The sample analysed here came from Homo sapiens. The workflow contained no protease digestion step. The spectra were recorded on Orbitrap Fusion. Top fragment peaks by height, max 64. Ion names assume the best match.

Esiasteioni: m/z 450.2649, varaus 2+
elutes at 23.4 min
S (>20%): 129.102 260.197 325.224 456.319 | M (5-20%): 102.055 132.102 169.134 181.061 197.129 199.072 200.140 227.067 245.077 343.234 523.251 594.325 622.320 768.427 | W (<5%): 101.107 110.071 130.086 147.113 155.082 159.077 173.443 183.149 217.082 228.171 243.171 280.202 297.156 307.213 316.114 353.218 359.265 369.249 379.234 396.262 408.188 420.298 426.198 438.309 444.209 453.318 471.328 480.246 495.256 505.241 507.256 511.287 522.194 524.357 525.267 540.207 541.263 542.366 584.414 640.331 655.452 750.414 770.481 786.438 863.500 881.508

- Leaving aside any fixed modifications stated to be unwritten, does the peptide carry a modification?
  No, there is none to report.

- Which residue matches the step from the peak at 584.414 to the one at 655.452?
  Subtraction gives 71.038, which matches the residue mass of alanine (A) (71.037).

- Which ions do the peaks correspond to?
  132.102 -> y1+ +I; 260.197 -> y2+ +K; 359.265 -> y3+ +V; 456.319 -> y4+ +P; 584.414 -> y5+ +K; 655.452 -> y6+ +A; 770.481 -> y7+ +D; 245.077 -> b2+ +ED; 316.114 -> b3+ +A; 444.209 -> b4+ +K; 541.263 -> b5+ +P; 640.331 -> b6+ +V; 768.427 -> b7+ +K; 243.171 -> y2-NH3+; 438.309 -> y4-H2O+; 227.067 -> b2-H2O+; 426.198 -> b4-H2O+; 523.251 -> b5-H2O+; 622.320 -> b6-H2O+; 750.414 -> b7-H2O+; 102.055 -> a1+; 217.082 -> a2+; 325.224 -> KPV internal; 396.262 -> AKPV internal; 453.318 -> KPVK internal; 101.107 -> imm(K)

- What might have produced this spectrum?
  EDAKPVKI (high)